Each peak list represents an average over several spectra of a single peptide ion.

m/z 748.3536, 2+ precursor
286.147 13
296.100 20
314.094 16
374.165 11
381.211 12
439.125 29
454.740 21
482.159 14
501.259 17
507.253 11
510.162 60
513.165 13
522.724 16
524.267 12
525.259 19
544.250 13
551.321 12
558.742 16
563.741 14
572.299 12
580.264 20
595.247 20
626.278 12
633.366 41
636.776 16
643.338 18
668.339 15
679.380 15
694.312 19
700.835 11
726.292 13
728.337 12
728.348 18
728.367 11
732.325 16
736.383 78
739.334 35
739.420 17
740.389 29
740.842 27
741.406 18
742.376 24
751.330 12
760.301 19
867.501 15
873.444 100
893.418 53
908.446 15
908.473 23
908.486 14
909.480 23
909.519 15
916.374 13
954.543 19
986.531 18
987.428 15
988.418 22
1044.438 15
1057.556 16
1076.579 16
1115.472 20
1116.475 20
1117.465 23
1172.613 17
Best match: C(cam)YDALHGVAGAYAK, 99%
PTMs: carbamidomethylation on C1
Elemental formula: C66H98N18O20S
Calculated monoisotopic mass: 1494.6925 Da
Explained intensity: 43%
Cleavages seen: 11 of 13
What each peak is: y3 at 381.211, y7 at 679.380, y8 at 736.383, y9 at 873.444, y10 at 986.531, y11 at 1057.556, y12 at 1172.613, y13²⁺ at 668.339, b3 at 439.125, b4 at 510.162, b6 at 760.301, b8 at 916.374, b9 at 987.428, b10 at 1044.438, b10²⁺ at 522.724, b11 at 1115.472, a2 at 296.100, a4 at 482.159, precursor-H2O²⁺ at 739.334, b11 13C at 1116.475, b11 13C2 at 1117.465

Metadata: Species sampled: Zea mays. Ion dissociation was performed by CID.